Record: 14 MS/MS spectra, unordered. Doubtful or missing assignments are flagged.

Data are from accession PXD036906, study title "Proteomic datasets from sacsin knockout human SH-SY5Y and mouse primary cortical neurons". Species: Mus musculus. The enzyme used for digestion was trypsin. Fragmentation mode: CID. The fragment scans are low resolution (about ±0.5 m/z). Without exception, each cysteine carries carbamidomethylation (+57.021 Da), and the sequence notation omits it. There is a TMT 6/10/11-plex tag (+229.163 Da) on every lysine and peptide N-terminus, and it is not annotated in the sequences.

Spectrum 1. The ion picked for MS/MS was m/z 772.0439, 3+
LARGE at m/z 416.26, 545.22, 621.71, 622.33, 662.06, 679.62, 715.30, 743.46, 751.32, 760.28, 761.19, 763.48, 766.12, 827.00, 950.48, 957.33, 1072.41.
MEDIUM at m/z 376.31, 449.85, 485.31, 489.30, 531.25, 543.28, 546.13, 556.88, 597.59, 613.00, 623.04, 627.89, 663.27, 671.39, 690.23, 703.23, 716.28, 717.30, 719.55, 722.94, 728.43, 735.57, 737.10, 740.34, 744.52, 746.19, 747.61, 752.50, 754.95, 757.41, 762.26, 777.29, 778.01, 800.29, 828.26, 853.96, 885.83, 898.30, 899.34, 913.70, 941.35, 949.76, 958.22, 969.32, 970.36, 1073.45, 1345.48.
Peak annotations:
- y3 +LQR, 416.26
- y4 +D, 531.25
- y5 +M, 662.06
- y6 +V, 761.19
- y7 +H, 898.30
- y7^2, 449.85
- y8 +A, 969.32
- y8^2, 485.31
- y11^2 +GTD, 621.71
- y12^2 +N[+0.9840], 679.62
- y13^2 +E, 743.46
- y16^2 +GIL, 885.83
- b3 +AED, 545.22
- b5 +GI, 715.30
- b6 +L, 828.26
- b7 +E, 957.33
- b8 +N[+0.9840], 1072.41
- b11 +GTD, 1345.48
- b13^2 +AH, 777.29
- b14^2 +V, 827.00
- b16^2 +MD, 949.76
- y14^2 or a6, 800.29
- precursor-18^3, 766.12
- b3 13C, 546.13
- b5 13C, 716.28
- y6 13C, 762.26
- b7 13C, 958.22
- b8 13C, 1073.45
Suggested sequence: AEDGILEN[+0.9840]GTDAHVMDLQR
ID confidence: high
Intensity explained: 59% | Backbone bonds with an ion: 11 of 18 | Order not shown by the fragments: A1-D3, G4-I5, G9-D11, L17-R19

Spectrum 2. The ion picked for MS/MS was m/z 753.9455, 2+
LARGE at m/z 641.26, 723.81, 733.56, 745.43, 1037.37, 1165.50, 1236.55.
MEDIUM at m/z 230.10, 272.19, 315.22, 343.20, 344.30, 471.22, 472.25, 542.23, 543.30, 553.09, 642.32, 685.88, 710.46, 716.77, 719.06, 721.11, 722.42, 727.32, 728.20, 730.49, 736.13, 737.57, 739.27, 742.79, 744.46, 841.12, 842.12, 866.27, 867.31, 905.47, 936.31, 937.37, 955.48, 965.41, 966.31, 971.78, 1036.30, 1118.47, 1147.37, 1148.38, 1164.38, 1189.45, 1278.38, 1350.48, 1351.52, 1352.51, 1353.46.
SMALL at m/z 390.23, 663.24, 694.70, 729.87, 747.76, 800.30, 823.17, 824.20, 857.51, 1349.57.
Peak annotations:
- y4, 390.23
- y5 +Y, 553.09
- y8 +LSL, 866.27
- y9 +V, 965.41
- y10 +A, 1036.30
- y11 +Q, 1164.38
- b1 +I, 343.20
- b2 +Q, 471.22
- b3 +A, 542.23
- b4 +V, 641.26
- b6-18, 823.17
- b6-17, 824.20
- b7-17, 937.37
- a1, 315.22
- b3 13C, 543.30
- b4 13C, 642.32
Suggested sequence: IQAVLSLYASGR
ID confidence: very high
Intensity explained: 24% | Backbone bonds with an ion: 6 of 11 | Order not shown by the fragments: L5-L7, A9-R12

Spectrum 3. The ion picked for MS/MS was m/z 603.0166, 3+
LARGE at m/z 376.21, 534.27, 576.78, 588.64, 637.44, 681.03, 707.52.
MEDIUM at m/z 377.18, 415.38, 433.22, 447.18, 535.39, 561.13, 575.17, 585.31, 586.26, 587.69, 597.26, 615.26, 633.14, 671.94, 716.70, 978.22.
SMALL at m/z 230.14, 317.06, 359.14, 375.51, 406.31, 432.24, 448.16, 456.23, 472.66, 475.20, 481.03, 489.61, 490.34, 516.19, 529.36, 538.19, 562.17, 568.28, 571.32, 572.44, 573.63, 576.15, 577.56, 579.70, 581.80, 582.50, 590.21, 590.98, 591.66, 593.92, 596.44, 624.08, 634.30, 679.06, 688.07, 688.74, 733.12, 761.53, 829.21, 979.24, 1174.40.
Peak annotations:
- y1 +K, 376.21
- y2 +A, 447.18
- y3 +S, 534.27
- y4 +V, 633.14
- y4^2, 317.06
- y6^2 +PV, 415.38
- y7^2 +D, 472.66
- b2 +IF, 490.34
- b7^2, 432.24
- b8^2 +D, 489.61
- b9^2 +P, 538.19
- b11^2 +VV, 637.44
- b12^2 +S, 681.03
- b13^2 +A, 716.70
- y1-17, 359.14
- y3-18, 516.19
- b12-18^2, 671.94
- b13-18^2, 707.52
- b10^2 or y10^2, 587.69
- precursor-18^3, 597.26
- y1 13C, 377.18
- y2 13C, 448.16
- y3 13C, 535.39
Suggested sequence: IFSGTGADPVVSAK
ID confidence: very high
Intensity explained: 56% | Backbone bonds with an ion: 8 of 13 | Order not shown by the fragments: I1-F2, S3-A7

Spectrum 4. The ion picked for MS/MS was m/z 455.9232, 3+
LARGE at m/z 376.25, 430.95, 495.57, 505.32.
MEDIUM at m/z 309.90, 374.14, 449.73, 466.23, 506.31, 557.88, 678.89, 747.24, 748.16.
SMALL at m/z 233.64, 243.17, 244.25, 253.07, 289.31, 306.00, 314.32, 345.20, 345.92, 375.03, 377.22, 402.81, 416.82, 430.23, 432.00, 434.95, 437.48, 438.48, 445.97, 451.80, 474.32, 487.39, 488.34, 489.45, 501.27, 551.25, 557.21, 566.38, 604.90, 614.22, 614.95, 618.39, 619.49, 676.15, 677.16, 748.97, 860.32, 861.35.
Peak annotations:
- y1 +K, 376.25
- y2 +E, 505.32
- y2^2, 253.07
- y3 +L, 618.39
- y3^2, 309.90
- y4^2 +A, 345.20
- b5, 747.24
- b5^2, 374.14
- b6 +L, 860.32
- b6^2, 430.95
- b7^2 +E, 495.57
- y2-18, 487.39
- precursor-18^3, 449.73
- y1 13C, 377.22
- y2 13C, 506.31
- b5 13C, 748.16
- b6 13C, 861.35
Suggested sequence: EDMAALEK selected as M+1
ID confidence: moderate

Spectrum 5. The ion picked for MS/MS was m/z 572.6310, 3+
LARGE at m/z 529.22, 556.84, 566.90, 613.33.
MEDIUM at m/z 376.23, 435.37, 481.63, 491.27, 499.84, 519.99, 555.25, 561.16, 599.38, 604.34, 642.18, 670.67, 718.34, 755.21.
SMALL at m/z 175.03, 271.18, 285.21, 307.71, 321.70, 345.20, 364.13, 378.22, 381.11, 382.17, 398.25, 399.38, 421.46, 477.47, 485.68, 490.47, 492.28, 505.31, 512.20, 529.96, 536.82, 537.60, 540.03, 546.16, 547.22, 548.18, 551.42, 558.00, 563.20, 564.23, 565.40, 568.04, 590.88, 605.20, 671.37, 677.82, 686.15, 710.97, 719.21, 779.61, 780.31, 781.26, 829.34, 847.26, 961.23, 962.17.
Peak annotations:
- y1 +K, 376.23
- y2 +D, 491.27
- y3 +I, 604.34
- y4 +N, 718.34
- y5 +E, 847.26
- y6^2 +N, 481.63
- b1 +N[+0.9840], 345.20
- b2 +C, 505.31
- b3 +H, 642.18
- b3^2, 321.70
- b4 +L, 755.21
- b4^2, 378.22
- b5^2 +N, 435.37
- b6^2 +E, 499.84
- b7^2 +N, 556.84
- b8^2 +I, 613.33
- b9^2 +D, 670.67
- y7-18^2 or y7-17^2, 529.22
- precursor-18^3, 566.90
- y2 13C, 492.28
- y3 13C, 605.20
- y4 13C, 719.21
Suggested sequence: N[+0.9840]CHLNENIDK
ID confidence: very high
Intensity explained: 71% | Backbone bonds with an ion: 9 of 9 | Order not shown by the fragments: none

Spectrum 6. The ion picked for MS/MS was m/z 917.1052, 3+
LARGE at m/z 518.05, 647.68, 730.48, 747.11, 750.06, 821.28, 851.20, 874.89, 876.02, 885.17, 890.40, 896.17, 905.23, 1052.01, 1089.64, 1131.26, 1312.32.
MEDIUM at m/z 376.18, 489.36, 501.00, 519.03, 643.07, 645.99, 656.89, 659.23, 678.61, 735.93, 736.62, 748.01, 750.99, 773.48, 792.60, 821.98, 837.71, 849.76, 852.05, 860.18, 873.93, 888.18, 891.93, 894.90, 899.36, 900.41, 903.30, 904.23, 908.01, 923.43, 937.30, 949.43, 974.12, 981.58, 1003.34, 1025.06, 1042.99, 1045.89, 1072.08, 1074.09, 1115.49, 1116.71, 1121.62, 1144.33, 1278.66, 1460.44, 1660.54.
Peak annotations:
- y5, 518.05
- y6 +Q, 645.99
- y7 +T, 747.11
- y9 +VQ, 974.12
- y17^2, 949.43
- b4, 750.06
- b5 +T, 851.20
- b9, 1312.32
- b11^2 +FS, 773.48
- b13^2 +LD, 888.18
- b14^2 +V, 937.30
- b16^2 +QT, 1052.01
- b18^2 +QG, 1144.33
- y5-17, 501.00
- y16-18^2, 891.93
- b8-18, 1131.26
- b12-18^2, 821.28
- b16-18^2, 1042.99
- b21-18^2, 1278.66
- y5 13C, 519.03
- y7 13C, 748.01
- b4 13C, 750.99
- b5 13C, 852.05
Suggested sequence: DYEITPNSYFSLDVQTQGDGNR selected as M+1
ID confidence: high
Intensity explained: 38% | Backbone bonds with an ion: 10 of 21 | Order not shown by the fragments: D1-I4, P6-Y9, F10-S11, L12-D13, D19-R22

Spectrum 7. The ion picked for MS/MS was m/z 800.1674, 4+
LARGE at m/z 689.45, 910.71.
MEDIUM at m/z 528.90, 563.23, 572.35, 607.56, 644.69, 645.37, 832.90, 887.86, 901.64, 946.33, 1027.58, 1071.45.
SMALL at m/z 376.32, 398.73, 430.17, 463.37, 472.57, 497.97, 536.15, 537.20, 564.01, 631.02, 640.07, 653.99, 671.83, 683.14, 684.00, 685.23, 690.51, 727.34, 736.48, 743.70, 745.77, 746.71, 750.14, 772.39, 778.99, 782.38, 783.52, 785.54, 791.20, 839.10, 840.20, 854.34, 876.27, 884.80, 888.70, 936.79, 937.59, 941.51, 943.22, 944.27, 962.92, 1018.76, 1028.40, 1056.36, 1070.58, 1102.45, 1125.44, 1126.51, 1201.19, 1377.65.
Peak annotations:
- y2 +CK, 536.15
- y3 +F, 683.14
- y13^2, 910.71
- y13^3, 607.56
- y14^2 +A, 946.33
- y15^2 +Y, 1027.58
- y16^2 +S, 1071.45
- b5, 727.34
- b7 +SE, 943.22
- b8^2 +L, 528.90
- b9^2 +S, 572.35
- b11 +YA, 1377.65
- b11^2, 689.45
- b20^2, 1201.19
- b9-18, 1125.44
- y2 13C, 537.20
- b7 13C, 944.27
Suggested sequence: AVDVLSELSYAPMTPDHFPTLFCK selected as M+1
ID confidence: very high
Intensity explained: 55% | Backbone bonds with an ion: 9 of 23 | Order not shown by the fragments: A1-L5, S6-E7, P12-T20, C23-K24

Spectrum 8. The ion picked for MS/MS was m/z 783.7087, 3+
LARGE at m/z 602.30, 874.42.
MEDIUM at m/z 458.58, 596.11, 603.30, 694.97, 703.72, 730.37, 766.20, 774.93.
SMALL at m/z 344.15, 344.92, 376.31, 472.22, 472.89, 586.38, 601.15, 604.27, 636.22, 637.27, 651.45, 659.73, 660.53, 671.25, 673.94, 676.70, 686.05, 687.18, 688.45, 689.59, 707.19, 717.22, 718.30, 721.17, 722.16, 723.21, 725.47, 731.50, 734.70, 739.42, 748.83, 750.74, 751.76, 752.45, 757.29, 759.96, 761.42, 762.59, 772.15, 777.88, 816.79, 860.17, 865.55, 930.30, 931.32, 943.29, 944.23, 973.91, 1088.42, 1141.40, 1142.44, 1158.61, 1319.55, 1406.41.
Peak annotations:
- y1 +K, 376.31
- y3 +PE, 602.30
- y6 +PED, 943.29
- y6^2, 472.22
- y8 +QS, 1158.61
- y11^2 +DCD, 774.93
- b4, 687.18
- b4^2, 344.15
- b6^2 +ID, 458.58
- b8^2 +CD, 596.11
- b9^2 +Q, 659.73
- b10^2 +S, 703.72
- b11^2 +P, 751.76
- b10-17^2, 694.97
- y11-17^2 or y11-18^2, 766.20
- y3 13C, 603.30
Suggested sequence: RGEDIDCDQSPEDPEK selected as M+1
ID confidence: high
Alternatives: RGEDIDCDQ[+0.9840]SPEDPEK (very low)
Intensity explained: 44% | Backbone bonds with an ion: 9 of 15 | Order not shown by the fragments: R1-D4, C7-D8, E12-D13, P14-E15

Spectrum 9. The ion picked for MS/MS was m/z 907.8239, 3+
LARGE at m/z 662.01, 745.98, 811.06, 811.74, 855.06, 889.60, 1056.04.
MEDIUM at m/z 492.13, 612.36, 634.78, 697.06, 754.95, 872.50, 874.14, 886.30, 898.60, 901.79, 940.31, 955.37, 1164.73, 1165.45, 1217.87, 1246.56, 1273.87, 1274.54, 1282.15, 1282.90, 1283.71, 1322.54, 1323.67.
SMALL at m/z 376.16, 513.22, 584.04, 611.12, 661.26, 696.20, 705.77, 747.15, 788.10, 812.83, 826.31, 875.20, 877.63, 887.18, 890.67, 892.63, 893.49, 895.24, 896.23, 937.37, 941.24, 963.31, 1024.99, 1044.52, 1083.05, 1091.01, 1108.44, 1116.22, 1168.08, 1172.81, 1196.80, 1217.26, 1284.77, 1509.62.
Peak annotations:
- y8, 886.30
- y11^2 +LLR, 634.78
- y17^2, 955.37
- y19^2 +SW[+31.9898], 1108.44
- y20^2 +N, 1165.45
- b16^2, 1091.01
- b18^2 +PG, 1168.08
- b19^2 +V, 1217.87
- b20^2 +I, 1274.54
- y14-18^2, 811.06
- y18-18^2 or y18-17^2, 1056.04
- precursor-18^3, 901.79
- y8 13C, 887.18
Suggested sequence: YNSW[+31.9898]PSSLQELLRPTFPGVIR
ID confidence: high
Intensity explained: 21% | Backbone bonds with an ion: 9 of 20 | Order not shown by the fragments: S3-W4, P5-E10, L11-R13, P14-F16, P17-G18

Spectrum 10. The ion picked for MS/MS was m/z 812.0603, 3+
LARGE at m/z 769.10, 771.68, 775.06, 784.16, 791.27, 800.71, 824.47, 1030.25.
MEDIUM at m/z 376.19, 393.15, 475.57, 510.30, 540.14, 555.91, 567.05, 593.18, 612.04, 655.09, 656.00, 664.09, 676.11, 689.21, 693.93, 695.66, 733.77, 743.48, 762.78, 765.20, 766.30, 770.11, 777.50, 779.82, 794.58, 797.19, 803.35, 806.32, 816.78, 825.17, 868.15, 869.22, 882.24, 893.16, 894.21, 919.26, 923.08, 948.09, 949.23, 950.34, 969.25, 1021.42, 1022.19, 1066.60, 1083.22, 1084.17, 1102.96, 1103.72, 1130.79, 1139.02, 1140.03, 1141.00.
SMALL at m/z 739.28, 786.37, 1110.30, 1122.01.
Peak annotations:
- y2 +W[+31.9898]R, 393.15
- y3 +F, 540.14
- y4 +D, 655.09
- y5 +N, 769.10
- y6 +V, 868.15
- y7 +T, 969.25
- y8 +N, 1083.22
- y12^2, 771.68
- b3 +SYI, 593.18
- b4 +A, 664.09
- b5 +T, 765.20
- b8 +QGC, 1110.30
- b9^2 +L, 612.04
- b10^2 +Q, 676.11
- b12^2 +NT, 784.16
- b15^2 +VND, 948.09
- b16^2 +F, 1021.42
- b12-18^2, 775.06
- b13-18^2, 824.47
- y5 13C, 770.11
- y6 13C, 869.22
Suggested sequence: SYIATQGCLQNTVNDFW[+31.9898]R
ID confidence: high
Intensity explained: 38% | Backbone bonds with an ion: 13 of 17 | Order not shown by the fragments: S1-I3, G7-C8, W17-R18

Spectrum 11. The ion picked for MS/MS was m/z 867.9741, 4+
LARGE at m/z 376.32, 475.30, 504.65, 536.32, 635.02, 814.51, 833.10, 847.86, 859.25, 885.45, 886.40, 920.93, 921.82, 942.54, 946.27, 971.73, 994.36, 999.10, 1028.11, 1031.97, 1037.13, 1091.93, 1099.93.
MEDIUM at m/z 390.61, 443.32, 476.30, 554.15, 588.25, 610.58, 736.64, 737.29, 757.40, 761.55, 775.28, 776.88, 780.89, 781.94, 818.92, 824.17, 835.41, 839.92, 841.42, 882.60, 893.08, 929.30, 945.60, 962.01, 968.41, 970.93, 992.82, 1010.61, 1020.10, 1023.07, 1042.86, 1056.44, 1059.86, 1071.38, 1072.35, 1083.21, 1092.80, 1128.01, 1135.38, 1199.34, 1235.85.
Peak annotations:
- y1 +K, 376.32
- y2 +V, 475.30
- y3 +I, 588.25
- y6 +PEA, 885.45
- y6^2, 443.32
- y15^2, 920.93
- y16^2 +V, 970.93
- y17^2 +G, 999.10
- y19^2 +QG, 1091.93
- y22^2 +GSA, 1199.34
- b15^2, 814.51
- b18^2 +NIE, 992.82
- b20^2 +DV, 1099.93
- b21^2 +A, 1135.38
- y2 13C, 476.30
- y6 13C, 886.40
Suggested sequence: SFQGPVLIGSAQGGVNIEDVAAENPEAIVK selected as M+1
ID confidence: low
Alternatives: SFQGPVLIGSAQGGVN[+0.9840]IEDVAAENPEAIVK (very low); SFQGPVLIGSAQGGVNIEDVAAEN[+0.9840]PEAIVK (very low)

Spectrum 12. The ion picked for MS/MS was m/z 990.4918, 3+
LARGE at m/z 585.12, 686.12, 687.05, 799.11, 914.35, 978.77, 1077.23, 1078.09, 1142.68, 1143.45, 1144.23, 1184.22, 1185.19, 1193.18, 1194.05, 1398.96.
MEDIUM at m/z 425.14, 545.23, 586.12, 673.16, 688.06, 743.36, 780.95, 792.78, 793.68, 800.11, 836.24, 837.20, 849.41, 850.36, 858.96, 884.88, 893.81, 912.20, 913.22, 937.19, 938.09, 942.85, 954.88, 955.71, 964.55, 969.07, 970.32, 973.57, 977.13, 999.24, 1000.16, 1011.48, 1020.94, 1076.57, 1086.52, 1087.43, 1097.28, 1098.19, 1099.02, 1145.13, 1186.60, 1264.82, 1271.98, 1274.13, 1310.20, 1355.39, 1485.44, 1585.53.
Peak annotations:
- y3 +YSR, 425.14
- y4 +C, 585.12
- y5 +T, 686.12
- y6 +L, 799.11
- y7 +L, 912.20
- y8 +S, 999.24
- y10 +GS, 1143.45
- y16^2, 893.81
- b3 +TTI, 545.23
- b4 +Q, 673.16
- b5 +Y, 836.24
- b7 +TC, 1097.28
- b11, 1485.44
- b12^2 +V, 792.78
- b13^2 +L, 849.41
- b14^2 +E, 914.35
- b15^2 +G, 942.85
- b19^2, 1142.68
- b20^2 +T, 1193.18
- b11^2 or y13^2, 743.36
- b6 or y17^2, 937.19
- y9 or b18^2, 1086.52
- b8 or b20-18^2, 1184.22
- y5 13C, 687.05
- y6 13C, 800.11
- b5 13C, 837.20
- y7 13C, 913.22
- b7 13C, 1098.19
Suggested sequence: TTIQYTCSPGFVLEGSSLLTCYSR
ID confidence: very high
Intensity explained: 53% | Backbone bonds with an ion: 16 of 23 | Order not shown by the fragments: T1-I3, T6-C7, P9-F11, Y22-R24

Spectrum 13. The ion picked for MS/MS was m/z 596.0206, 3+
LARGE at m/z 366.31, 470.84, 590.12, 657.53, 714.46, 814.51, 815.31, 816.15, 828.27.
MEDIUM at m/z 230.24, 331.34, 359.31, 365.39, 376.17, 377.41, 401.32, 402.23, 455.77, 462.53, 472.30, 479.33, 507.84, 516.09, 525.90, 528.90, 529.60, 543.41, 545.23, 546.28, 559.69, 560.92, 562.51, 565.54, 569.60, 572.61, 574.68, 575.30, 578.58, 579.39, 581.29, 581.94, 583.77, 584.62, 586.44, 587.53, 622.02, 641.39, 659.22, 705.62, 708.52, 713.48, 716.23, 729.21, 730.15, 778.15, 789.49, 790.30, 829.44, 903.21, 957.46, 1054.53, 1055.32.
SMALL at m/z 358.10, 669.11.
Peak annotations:
- y1 +K, 376.17
- y4^2 +AQR, 366.31
- y6 +PE, 957.46
- y6^2, 479.33
- y7^2 +V, 528.90
- y8^2 +W, 622.02
- y9^2 +A, 657.53
- b2 +EL, 472.30
- b3 +A, 543.41
- b4 +W, 729.21
- b5 +V, 828.27
- b7 +PE, 1054.53
- y1-18, 358.10
- b4 13C, 730.15
Suggested sequence: ELAWVPEAQRK selected as M+1
ID confidence: very high
Intensity explained: 27% | Backbone bonds with an ion: 6 of 10 | Order not shown by the fragments: E1-L2, P6-E7, A8-R10

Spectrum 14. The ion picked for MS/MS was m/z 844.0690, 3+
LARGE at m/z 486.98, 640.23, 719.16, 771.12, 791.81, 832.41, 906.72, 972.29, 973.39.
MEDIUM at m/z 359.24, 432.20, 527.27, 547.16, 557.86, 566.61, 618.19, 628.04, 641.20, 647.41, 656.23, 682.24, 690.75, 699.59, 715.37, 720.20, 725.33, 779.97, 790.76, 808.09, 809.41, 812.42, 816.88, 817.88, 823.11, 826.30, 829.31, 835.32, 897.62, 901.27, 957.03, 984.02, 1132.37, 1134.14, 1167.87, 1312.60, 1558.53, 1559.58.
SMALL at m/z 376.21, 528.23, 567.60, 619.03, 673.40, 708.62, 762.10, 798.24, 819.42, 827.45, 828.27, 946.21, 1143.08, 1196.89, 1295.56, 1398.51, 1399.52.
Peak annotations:
- y4, 432.20
- y5 +N[+0.9840], 547.16
- y6 +A, 618.19
- y7 +T, 719.16
- y10 +PGV, 972.29
- y10^2, 486.98
- y11 +C, 1132.37
- y11^2, 566.61
- y14^2 +SGS, 682.24
- y19^2, 946.21
- b3 +EPA, 527.27
- b4 +L, 640.23
- b11^2, 656.23
- b12 +S, 1398.51
- b12^2, 699.59
- b13 +C, 1558.53
- b13^2, 779.97
- b14^2 +P, 828.27
- b16^2 +GV, 906.72
- b17^2 +T, 957.03
- b21^2, 1143.08
- y11-18^2, 557.86
- y14-18^2, 673.40
- b6-18, 832.41
- b11-18^2, 647.41
- b12-18^2, 690.75
- b14-18^2, 819.42
- b21-18^2, 1134.14
- y18^2 or b16-18^2, 897.62
- y7 13C, 720.20
- y10 13C, 973.39
- b13 13C, 1559.58
Suggested sequence: EPALPLDSDSGSCPGVTAN[+0.9840]GEAR
ID confidence: high
Intensity explained: 65% | Backbone bonds with an ion: 12 of 22 | Order not shown by the fragments: E1-A3, P5-D9, S10-G11, G15-V16, G20-E21, A22-R23